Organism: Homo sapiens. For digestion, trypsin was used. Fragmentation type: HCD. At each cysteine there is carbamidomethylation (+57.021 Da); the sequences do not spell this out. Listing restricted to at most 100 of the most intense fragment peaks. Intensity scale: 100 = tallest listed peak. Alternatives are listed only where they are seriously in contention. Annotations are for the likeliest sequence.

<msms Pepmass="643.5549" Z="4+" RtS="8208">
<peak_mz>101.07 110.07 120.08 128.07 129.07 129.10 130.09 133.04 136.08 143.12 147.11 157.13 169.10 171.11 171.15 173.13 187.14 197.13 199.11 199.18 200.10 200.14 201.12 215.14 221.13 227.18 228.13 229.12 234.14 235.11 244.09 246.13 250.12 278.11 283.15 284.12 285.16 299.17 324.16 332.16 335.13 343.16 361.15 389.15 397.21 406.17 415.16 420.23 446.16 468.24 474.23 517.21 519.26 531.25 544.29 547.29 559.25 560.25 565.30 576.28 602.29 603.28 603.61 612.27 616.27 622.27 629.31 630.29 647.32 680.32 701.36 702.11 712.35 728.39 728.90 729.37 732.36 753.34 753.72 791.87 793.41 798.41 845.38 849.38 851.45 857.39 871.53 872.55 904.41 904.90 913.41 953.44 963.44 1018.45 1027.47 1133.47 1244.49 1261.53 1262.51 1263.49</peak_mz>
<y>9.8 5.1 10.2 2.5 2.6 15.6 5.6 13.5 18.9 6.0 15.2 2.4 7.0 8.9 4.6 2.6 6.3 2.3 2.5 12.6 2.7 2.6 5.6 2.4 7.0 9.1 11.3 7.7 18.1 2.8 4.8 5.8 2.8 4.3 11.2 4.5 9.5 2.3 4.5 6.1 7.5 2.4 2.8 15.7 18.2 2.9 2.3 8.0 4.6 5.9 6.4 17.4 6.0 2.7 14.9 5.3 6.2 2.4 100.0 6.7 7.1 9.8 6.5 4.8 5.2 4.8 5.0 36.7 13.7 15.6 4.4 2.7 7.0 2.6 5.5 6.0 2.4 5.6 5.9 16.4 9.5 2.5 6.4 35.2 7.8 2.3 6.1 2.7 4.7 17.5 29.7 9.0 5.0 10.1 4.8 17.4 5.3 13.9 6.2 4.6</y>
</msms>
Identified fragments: 101.07 = Q immonium, 129.07 = internal AG, 129.10 = y1-H2O, 130.09 = y1-NH3, 133.04 = C(cam) immonium, 136.08 = Y immonium, 143.12 = a2, 147.11 = y1, 169.10 = internal PA, 171.11 = b2, 199.11 = y3++, 200.10 = internal AGA, 200.14 = internal VQ-CO, 201.12 = internal ID-CO, 228.13 = internal VQ, 229.12 = internal ID, 234.14 = y2, 235.11 = internal YA, 244.09 = internal QD, 250.12 = internal NY-CO, 278.11 = internal NY, 283.15 = y5++, 284.12 = internal DPA, 285.16 = b3, 299.17 = internal AVQ, 332.16 = internal PAY, 335.13 = internal GNY, 343.16 = internal VQD, 389.15 = internal CID, 397.21 = y3, 406.17 = internal GNYA, 468.24 = y4, 519.26 = b5, 547.29 = y5-H2O, 559.25 = b6-NH3, 565.30 = y5, 576.28 = b6, 629.31 = b7-H2O, 630.29 = b7-NH3, 647.32 = b7, 680.32 = y6, 753.34 = b14++, 791.87 = y13++, 793.41 = y7, 849.38 = y14++, 904.41 = y15-H2O++, 904.90 = y15-NH3++, 913.41 = y15++, 953.44 = y8
Ranking:
* LGNYAGAVQDCERAICIDPAYSK, probability 99%
Cleavages seen: 17 of 22; Organism: Homo sapiens; Neutral mass: 2570.190 Da; Stretches of unproven order: L1-G2, Y4-A5, C11-A14